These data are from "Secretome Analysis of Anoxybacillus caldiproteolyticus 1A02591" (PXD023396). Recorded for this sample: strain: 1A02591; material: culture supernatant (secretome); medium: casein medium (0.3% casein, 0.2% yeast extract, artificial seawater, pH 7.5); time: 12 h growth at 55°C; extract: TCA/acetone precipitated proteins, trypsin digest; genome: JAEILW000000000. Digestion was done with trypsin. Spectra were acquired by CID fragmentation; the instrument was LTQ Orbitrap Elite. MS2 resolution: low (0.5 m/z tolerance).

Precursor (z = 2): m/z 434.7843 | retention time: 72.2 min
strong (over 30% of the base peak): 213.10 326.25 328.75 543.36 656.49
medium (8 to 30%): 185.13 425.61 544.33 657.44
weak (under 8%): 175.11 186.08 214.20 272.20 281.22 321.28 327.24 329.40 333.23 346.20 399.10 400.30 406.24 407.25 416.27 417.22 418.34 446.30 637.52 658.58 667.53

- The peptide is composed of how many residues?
  Peptide length = 8 residues.

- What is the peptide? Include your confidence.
  VILPITGR, 99%

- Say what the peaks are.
  175.11  y1
333.23  y3
543.36  y5
272.20  y5 2+
656.49  y6
328.75  y6 2+
213.10  b2
326.25  b3
185.13  a2
425.61  precursor-H2O 2+
544.33  y5 13C
657.44  y6 13C